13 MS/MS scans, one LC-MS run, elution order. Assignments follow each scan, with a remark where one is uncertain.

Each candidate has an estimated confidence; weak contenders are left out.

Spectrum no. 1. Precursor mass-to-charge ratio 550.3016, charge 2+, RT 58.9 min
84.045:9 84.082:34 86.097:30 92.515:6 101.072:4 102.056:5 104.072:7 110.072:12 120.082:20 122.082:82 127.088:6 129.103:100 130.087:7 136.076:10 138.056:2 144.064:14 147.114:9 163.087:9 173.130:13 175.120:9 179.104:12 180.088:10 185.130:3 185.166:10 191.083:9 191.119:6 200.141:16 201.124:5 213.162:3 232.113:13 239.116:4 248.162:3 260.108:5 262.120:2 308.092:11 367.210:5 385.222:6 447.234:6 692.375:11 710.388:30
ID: (carb)-FAKPLDHTK 0.85 / anything else 0.15
Peak labels:
84.045 9 ?
84.082 34 immonium K-NH3
86.097 30 immonium L/I
92.515 6 ?
101.072 4 ?
102.056 5 ?
104.072 7 ?
110.072 12 immonium H
120.082 20 immonium F
122.082 82 ?
127.088 6 ?
129.103 100 y1-H2O
130.087 7 y1-NH3
136.076 10 ?
138.056 2 ?
144.064 14 ?
147.114 9 y1
163.087 9 a1
173.130 13 ?
175.120 9 ?
179.104 12 ?
180.088 10 ?
185.130 3 ?
185.166 10 ?
191.083 9 b1
191.119 6 ?
200.141 16 ?
201.124 5 ?
213.162 3 ?
232.113 13 ?
239.116 4 ?
248.162 3 y2
260.108 5 ?
262.120 2 b2
308.092 11 ?
367.210 5 y3-H2O
385.222 6 y3
447.234 6 ?
692.375 11 y6-H2O
710.388 30 y6

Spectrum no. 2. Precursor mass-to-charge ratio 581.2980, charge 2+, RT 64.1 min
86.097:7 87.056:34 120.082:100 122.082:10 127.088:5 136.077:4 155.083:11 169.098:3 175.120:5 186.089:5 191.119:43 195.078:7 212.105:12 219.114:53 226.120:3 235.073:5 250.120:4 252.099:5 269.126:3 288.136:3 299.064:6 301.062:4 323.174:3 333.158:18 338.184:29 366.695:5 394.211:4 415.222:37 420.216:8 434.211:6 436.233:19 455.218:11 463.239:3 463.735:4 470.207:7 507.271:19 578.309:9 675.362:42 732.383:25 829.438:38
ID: FANPGPAAGGFR 0.99
Peak labels:
86.097 7 ?
87.056 34 immonium N
120.082 100 immonium F
122.082 10 ?
127.088 5 PG-CO internal
136.077 4 ?
155.083 11 PG internal
169.098 3 PA internal
175.120 5 y1
186.089 5 AN internal
191.119 43 a2
195.078 7 ?
212.105 12 NP internal
219.114 53 b2
226.120 3 GPA internal
235.073 5 ?
250.120 4 ?
252.099 5 ?
269.126 3 NPG internal
288.136 3 ?
299.064 6 ?
301.062 4 ?
323.174 3 PGPA internal
333.158 18 b3
338.184 29 y7²⁺
366.695 5 y8²⁺
394.211 4 PGPAA internal
415.222 37 y9²⁺
420.216 8 ?
434.211 6 ?
436.233 19 y4
455.218 11 ?
463.239 3 ?
463.735 4 y10-NH3²⁺
470.207 7 b5-NH3
507.271 19 y5
578.309 9 y6
675.362 42 y7
732.383 25 y8
829.438 38 y9

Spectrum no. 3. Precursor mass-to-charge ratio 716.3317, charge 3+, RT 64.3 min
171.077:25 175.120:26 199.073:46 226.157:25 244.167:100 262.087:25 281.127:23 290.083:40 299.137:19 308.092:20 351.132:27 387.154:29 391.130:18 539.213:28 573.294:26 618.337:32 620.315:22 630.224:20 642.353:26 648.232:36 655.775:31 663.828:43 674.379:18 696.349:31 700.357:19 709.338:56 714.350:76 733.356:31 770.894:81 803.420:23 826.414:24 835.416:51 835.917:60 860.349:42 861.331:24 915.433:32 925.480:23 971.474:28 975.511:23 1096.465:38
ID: ESTC(cam)ELTSTYNKDTC(cam)LPK 0.99
Peak labels:
171.077 25 ?
175.120 26 ?
199.073 46 b2-H2O
226.157 25 y2-H2O
244.167 100 y2
262.087 25 TC(cam) internal
281.127 23 ?
290.083 40 C(cam)E internal
299.137 19 ?
308.092 20 ?
351.132 27 ?
387.154 29 ?
391.130 18 TC(cam)E internal
539.213 28 ?
573.294 26 ?
618.337 32 y5
620.315 22 y10²⁺
630.224 20 ?
642.353 26 ?
648.232 36 ?
655.775 31 ?
663.828 43 y11²⁺
674.379 18 ?
696.349 31 ?
700.357 19 ?
709.338 56 ?
714.350 76 y12²⁺
733.356 31 y6
770.894 81 y13²⁺
803.420 23 ?
826.414 24 y14-H2O²⁺
835.416 51 y14²⁺
835.917 60 y14²⁺ 13C
860.349 42 ?
861.331 24 ?
915.433 32 y15²⁺
925.480 23 ?
971.474 28 ?
975.511 23 y8
1096.465 38 ?

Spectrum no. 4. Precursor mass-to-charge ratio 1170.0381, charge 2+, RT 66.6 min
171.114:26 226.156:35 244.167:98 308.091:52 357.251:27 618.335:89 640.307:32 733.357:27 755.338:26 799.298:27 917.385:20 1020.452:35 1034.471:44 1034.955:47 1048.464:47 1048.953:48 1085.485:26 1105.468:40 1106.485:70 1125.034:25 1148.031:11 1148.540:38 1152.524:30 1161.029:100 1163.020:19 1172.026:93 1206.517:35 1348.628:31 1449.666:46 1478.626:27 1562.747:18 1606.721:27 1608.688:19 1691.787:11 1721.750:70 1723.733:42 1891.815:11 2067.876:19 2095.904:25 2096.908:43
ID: none found

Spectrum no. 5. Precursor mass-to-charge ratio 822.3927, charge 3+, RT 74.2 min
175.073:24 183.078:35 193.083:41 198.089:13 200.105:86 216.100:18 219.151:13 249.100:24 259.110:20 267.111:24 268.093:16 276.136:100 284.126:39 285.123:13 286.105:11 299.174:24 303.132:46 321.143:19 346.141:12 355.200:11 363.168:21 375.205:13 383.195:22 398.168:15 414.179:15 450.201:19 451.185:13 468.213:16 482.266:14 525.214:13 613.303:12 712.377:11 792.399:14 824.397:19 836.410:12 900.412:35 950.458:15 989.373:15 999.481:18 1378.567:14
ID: AQVETNEQGTESKNPADVVFQSS 0.90
Peak labels:
175.073 24 y2-H2O
183.078 35 b2-NH3
193.083 41 y2
198.089 13 TN-H2O internal
200.105 86 b2
216.100 18 TN internal
219.151 13 ?
249.100 24 ?
259.110 20 ?
267.111 24 ?
268.093 16 ?
276.136 100 FQ internal
284.126 39 PAD internal
285.123 13 ?
286.105 11 ?
299.174 24 b3
303.132 46 y3-H2O
321.143 19 y3
346.141 12 ?
355.200 11 ?
363.168 21 FQS internal
375.205 13 VFQ internal
383.195 22 PADV internal
398.168 15 NPAD internal
414.179 15 ?
450.201 19 y4-H2O
451.185 13 y4-NH3
468.213 16 y4
482.266 14 PADVV internal
525.214 13 ?
613.303 12 ?
712.377 11 ?
792.399 14 ?
824.397 19 ?
836.410 12 ?
900.412 35 b8
950.458 15 ?
989.373 15 ?
999.481 18 b19²⁺
1378.567 14 ?

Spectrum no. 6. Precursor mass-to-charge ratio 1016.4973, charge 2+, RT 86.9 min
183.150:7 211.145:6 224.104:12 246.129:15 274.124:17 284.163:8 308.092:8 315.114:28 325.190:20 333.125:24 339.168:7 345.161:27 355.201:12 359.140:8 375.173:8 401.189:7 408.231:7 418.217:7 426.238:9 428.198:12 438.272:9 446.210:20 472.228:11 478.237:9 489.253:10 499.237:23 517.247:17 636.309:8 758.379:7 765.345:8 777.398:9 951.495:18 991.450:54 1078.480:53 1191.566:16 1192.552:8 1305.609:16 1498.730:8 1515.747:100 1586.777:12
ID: ATC(cam)LAPLNLSPEESAAMEK 0.75 / anything else 0.25
Peak labels:
183.150 7 PL-CO internal
211.145 6 PL internal
224.104 12 ?
246.129 15 C(cam)L-CO internal
274.124 17 C(cam)L internal
284.163 8 ?
308.092 8 ?
315.114 28 b3-H2O
325.190 20 PLN internal
333.125 24 b3
339.168 7 ?
345.161 27 C(cam)LA internal
355.201 12 ?
359.140 8 ?
375.173 8 TC(cam)L internal
401.189 7 ?
408.231 7 ?
418.217 7 a4
426.238 9 ?
428.198 12 b4-H2O
438.272 9 PLNL internal
446.210 20 b4
472.228 11 ?
478.237 9 y4
489.253 10 a5
499.237 23 b5-H2O
517.247 17 b5
636.309 8 y6
758.379 7 y14²⁺
765.345 8 y7
777.398 9 ?
951.495 18 ?
991.450 54 y9
1078.480 53 y10
1191.566 16 y11
1192.552 8 ?
1305.609 16 y12
1498.730 8 y14-NH3
1515.747 100 y14
1586.777 12 y15

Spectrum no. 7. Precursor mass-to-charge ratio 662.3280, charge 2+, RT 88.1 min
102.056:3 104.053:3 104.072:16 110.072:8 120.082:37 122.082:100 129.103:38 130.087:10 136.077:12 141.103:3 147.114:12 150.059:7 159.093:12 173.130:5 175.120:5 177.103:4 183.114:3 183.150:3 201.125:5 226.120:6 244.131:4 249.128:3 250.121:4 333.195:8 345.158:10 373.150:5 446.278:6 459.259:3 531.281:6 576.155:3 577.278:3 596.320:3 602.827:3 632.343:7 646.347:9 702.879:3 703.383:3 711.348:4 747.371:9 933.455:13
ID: FDKWDADLWK 0.99
Peak labels:
102.056 3 ?
104.053 3 ?
104.072 16 ?
110.072 8 ?
120.082 37 immonium F
122.082 100 ?
129.103 38 y1-H2O
130.087 10 y1-NH3
136.077 12 ?
141.103 3 ?
147.114 12 y1
150.059 7 ?
159.093 12 immonium W
173.130 5 ?
175.120 5 ?
177.103 4 ?
183.114 3 ?
183.150 3 ?
201.125 5 ?
226.120 6 ?
244.131 4 ?
249.128 3 ?
250.121 4 ?
333.195 8 y2
345.158 10 ?
373.150 5 ?
446.278 6 y3
459.259 3 ?
531.281 6 y8²⁺
576.155 3 ?
577.278 3 b4
596.320 3 ?
602.827 3 ?
632.343 7 y5
646.347 9 ?
702.879 3 ?
703.383 3 ?
711.348 4 ?
747.371 9 y6
933.455 13 y7

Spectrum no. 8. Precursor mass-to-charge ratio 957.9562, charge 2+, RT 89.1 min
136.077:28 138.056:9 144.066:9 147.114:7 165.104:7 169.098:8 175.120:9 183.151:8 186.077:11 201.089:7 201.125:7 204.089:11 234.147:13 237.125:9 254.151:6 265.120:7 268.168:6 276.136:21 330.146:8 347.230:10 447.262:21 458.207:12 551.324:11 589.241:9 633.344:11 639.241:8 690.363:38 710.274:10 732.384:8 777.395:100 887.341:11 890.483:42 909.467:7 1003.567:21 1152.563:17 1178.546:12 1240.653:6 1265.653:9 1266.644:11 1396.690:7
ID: not identified

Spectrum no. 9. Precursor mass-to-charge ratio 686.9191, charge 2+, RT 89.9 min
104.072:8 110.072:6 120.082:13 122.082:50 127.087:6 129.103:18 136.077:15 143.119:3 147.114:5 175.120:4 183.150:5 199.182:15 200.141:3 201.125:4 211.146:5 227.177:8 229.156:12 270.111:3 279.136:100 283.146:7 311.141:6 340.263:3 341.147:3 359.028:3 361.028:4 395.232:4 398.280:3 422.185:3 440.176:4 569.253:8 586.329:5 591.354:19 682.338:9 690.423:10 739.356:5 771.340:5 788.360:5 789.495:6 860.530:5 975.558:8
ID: ILK(carb)DAVVPVTFK 0.90
Peak labels:
104.072 8 ?
110.072 6 ?
120.082 13 immonium F
122.082 50 ?
127.087 6 ?
129.103 18 y1-H2O
136.077 15 ?
143.119 3 ?
147.114 5 y1
175.120 4 ?
183.150 5 ?
199.182 15 a2
200.141 3 ?
201.125 4 ?
211.146 5 ?
227.177 8 b2
229.156 12 ?
270.111 3 ?
279.136 100 ?
283.146 7 ?
311.141 6 ?
340.263 3 ?
341.147 3 ?
359.028 3 ?
361.028 4 ?
395.232 4 y3
398.280 3 b3
422.185 3 ?
440.176 4 ?
569.253 8 ?
586.329 5 ?
591.354 19 y5
682.338 9 ?
690.423 10 y6
739.356 5 ?
771.340 5 ?
788.360 5 ?
789.495 6 y7
860.530 5 y8
975.558 8 y9

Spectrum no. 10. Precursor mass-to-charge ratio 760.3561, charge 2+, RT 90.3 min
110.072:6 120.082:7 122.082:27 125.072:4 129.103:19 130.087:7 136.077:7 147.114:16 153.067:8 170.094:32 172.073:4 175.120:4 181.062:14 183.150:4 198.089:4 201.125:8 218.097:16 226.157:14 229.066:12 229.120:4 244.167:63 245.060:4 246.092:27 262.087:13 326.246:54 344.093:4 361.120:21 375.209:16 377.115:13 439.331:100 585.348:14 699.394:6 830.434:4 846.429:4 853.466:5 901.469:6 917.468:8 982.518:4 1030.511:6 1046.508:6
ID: NMDLEAM(ox)NPIMPK 0.95
Peak labels:
110.072 6 ?
120.082 7 ?
122.082 27 ?
125.072 4 ?
129.103 19 y1-H2O
130.087 7 y1-NH3
136.077 7 ?
147.114 16 y1
153.067 8 ?
170.094 32 ?
172.073 4 ?
175.120 4 ?
181.062 14 ?
183.150 4 ?
198.089 4 ?
201.125 8 ?
218.097 16 a2
226.157 14 y2-H2O
229.066 12 b2-NH3
229.120 4 ?
244.167 63 y2
245.060 4 ?
246.092 27 b2
262.087 13 ?
326.246 54 ?
344.093 4 b3-NH3
361.120 21 b3
375.209 16 y3
377.115 13 ?
439.331 100 ?
585.348 14 y5
699.394 6 y6
830.434 4 ?
846.429 4 y7
853.466 5 y8-CH4SO
901.469 6 ?
917.468 8 y8
982.518 4 ?
1030.511 6 ?
1046.508 6 y9

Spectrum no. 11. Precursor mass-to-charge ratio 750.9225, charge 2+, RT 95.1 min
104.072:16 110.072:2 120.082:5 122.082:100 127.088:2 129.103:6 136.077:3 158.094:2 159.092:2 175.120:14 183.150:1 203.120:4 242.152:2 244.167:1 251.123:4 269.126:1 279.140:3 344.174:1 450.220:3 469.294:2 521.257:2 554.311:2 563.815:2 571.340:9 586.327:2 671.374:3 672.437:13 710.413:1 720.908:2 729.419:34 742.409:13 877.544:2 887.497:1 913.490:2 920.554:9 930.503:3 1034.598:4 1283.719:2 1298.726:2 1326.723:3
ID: (carb)-FMKNPLRPLWR 0.25 / FMK(carb)NPLRPLWR 0.15 / anything else 0.60
These differ only in where the modification sits.
Peak labels, taking the likeliest candidate:
104.072 16 ?
110.072 2 ?
120.082 5 immonium F
122.082 100 ?
127.088 2 ?
129.103 6 ?
136.077 3 ?
158.094 2 y1-NH3
159.092 2 immonium W
175.120 14 y1
183.150 1 ?
203.120 4 ?
242.152 2 ?
244.167 1 ?
251.123 4 ?
269.126 1 ?
279.140 3 ?
344.174 1 y2-NH3
450.220 3 b3
469.294 2 y7²⁺
521.257 2 ?
554.311 2 y4-NH3
563.815 2 ?
571.340 9 y4
586.327 2 ?
671.374 3 ?
672.437 13 ?
710.413 1 y5-NH3
720.908 2 ?
729.419 34 ?
742.409 13 precursor-NH3²⁺
877.544 2 ?
887.497 1 ?
913.490 2 ?
920.554 9 y7-NH3
930.503 3 b7
1034.598 4 y8-NH3
1283.719 2 ?
1298.726 2 a10
1326.723 3 b10

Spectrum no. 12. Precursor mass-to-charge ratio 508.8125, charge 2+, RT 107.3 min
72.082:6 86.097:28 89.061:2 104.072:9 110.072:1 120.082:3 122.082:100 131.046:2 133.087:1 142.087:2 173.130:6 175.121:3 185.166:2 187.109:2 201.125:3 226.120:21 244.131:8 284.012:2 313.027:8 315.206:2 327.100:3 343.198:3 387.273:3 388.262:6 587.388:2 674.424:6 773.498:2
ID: (carb)-SLVSSLVIR 0.90
Peak labels:
72.082 6 immonium V
86.097 28 immonium L/I
89.061 2 ?
104.072 9 ?
110.072 1 ?
120.082 3 ?
122.082 100 ?
131.046 2 b1
133.087 1 ?
142.087 2 ?
173.130 6 ?
175.121 3 y1
185.166 2 ?
187.109 2 ?
201.125 3 ?
226.120 21 b2-H2O
244.131 8 b2
284.012 2 ?
313.027 8 ?
315.206 2 a3
327.100 3 ?
343.198 3 b3
387.273 3 y3
388.262 6 ?
587.388 2 y5
674.424 6 y6
773.498 2 y7

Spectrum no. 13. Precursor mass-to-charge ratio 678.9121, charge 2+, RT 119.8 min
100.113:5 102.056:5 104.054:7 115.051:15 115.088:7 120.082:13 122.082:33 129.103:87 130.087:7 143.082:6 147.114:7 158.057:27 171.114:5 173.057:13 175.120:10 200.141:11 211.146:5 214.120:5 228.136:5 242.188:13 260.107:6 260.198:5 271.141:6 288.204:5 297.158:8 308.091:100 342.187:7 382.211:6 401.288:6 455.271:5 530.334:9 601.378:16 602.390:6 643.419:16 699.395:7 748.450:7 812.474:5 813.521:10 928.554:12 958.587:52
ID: (carb)-NLKPLFPMLLK 0.80 / NLK(carb)PLFPMLLK 0.10
These differ only in where the modification sits.
Peak labels, taking the likeliest candidate:
100.113 5 ?
102.056 5 ?
104.054 7 immonium M
115.051 15 ?
115.088 7 ?
120.082 13 immonium F
122.082 33 ?
129.103 87 y1-H2O
130.087 7 y1-NH3
143.082 6 ?
147.114 7 y1
158.057 27 b1
171.114 5 ?
173.057 13 ?
175.120 10 ?
200.141 11 ?
211.146 5 ?
214.120 5 ?
228.136 5 ?
242.188 13 y2-H2O
260.107 6 ?
260.198 5 y2
271.141 6 b2
288.204 5 ?
297.158 8 ?
308.091 100 ?
342.187 7 PML internal
382.211 6 b3-NH3
401.288 6 ?
455.271 5 PLFP internal
530.334 9 ?
601.378 16 y5
602.390 6 ?
643.419 16 ?
699.395 7 PLFPML internal
748.450 7 y6
812.474 5 ?
813.521 10 ?
928.554 12 ?
958.587 52 y8

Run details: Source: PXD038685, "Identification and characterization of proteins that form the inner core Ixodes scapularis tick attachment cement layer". Species listed for the study: Ixodes scapularis and Oryctolagus cuniculus. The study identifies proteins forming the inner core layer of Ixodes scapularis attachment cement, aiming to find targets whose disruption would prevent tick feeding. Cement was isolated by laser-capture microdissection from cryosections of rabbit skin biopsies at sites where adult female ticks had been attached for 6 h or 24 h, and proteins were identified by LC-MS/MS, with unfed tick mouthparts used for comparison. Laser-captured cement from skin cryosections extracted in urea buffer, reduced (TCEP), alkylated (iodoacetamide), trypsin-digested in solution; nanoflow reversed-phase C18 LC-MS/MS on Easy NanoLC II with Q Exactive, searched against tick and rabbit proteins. Sample details: extract: urea protein extract, trypsin digest. The proteins had been digested by trypsin. Mass spectrometer: Q Exactive HF.